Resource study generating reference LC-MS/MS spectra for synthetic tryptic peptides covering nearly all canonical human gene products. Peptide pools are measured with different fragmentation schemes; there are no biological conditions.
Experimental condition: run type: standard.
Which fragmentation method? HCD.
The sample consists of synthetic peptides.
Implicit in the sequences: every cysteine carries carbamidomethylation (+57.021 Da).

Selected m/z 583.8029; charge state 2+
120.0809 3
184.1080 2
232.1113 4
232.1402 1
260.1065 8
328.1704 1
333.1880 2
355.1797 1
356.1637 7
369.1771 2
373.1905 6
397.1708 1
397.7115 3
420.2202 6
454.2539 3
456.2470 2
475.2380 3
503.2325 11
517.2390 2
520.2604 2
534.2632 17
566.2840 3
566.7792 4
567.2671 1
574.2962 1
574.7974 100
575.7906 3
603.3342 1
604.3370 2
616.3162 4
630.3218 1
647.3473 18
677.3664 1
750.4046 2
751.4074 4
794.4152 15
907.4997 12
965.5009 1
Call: QMLFLNSTGR (very high, 99%)
Monoisotopic mass: 1165.5914 Da
Precursor mass error: -0.1 ppm
Cleavages seen: 7 of 9
Residues the ladder does not order: Q1-M2, G9-R10
Peak annotations:
mz,ion
120.0809,imm. F
232.1113,a2
232.1402,y2
260.1065,b2
333.1880,y3
355.1797,b3-H2O
356.1637,b3-NH3
373.1905,b3
397.7115,y7(2+)
420.2202,y4
454.2539,y8(2+)
503.2325,b4-NH3
517.2390,y5-NH3
520.2604,b4
534.2632,y5
574.7974,prec-H2O(2+)
616.3162,b5-NH3
630.3218,y6-NH3
647.3473,y6
794.4152,y7
907.4997,y8